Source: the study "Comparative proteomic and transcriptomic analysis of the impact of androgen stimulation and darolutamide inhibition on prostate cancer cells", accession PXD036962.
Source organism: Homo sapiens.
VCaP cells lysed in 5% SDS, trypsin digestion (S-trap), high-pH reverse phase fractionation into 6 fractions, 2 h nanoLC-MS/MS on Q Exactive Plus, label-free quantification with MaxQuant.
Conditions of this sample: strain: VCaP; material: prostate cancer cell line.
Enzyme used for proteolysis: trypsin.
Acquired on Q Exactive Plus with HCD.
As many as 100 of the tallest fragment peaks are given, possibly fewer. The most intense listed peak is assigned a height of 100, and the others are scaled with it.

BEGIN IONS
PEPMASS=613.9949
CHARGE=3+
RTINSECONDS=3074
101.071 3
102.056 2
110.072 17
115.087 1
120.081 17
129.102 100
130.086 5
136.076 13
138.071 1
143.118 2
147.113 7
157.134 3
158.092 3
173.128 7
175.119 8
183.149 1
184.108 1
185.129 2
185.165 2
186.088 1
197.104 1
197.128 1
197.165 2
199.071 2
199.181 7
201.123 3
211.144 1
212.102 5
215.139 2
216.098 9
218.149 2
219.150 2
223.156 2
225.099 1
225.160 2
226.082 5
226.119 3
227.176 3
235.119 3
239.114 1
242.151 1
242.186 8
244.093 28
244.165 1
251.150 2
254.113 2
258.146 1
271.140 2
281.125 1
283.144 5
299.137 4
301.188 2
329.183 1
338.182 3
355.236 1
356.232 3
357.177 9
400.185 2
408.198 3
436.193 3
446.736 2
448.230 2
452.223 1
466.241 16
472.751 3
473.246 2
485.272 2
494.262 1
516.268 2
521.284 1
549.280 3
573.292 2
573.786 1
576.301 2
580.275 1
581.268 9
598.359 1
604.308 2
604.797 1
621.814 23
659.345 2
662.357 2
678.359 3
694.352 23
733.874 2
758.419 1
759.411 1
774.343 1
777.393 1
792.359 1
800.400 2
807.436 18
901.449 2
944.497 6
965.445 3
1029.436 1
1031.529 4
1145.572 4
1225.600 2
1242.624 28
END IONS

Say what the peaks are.
y1 +R at 175.119, y2 +Y at 338.182, y3 +Q at 466.241, y4 +D at 581.268, y5 +L at 694.352, y6 +I at 807.436, y7 +H at 944.497, y7^2 at 472.751, y8 +S at 1031.529, y8^2 at 516.268, y9 +N at 1145.572, y9^2 at 573.292, y10 +P at 1242.624, y10^2 at 621.814, y11^2 +I at 678.359, y14^3 +KNE at 576.301, b2 +LK at 242.186, b3 +N at 356.232, b4 +E at 485.272, b5 +I at 598.359, y1-NH3 at 158.092, y3-H2O at 448.230, y10-NH3 at 1225.600, y12-H2O^2 at 733.874, b2-NH3 at 225.160, internal PNS-H2O at 281.125, internal PNS at 299.137, internal NEI at 357.177, internal PNSH at 436.193, internal NSHI at 452.223, internal PNSHI at 549.280, Imm-Q at 101.071, Imm-E at 102.056, Imm-H at 110.072, Imm-Y at 136.076

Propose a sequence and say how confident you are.
LKNEIPNSHILDQYR, firm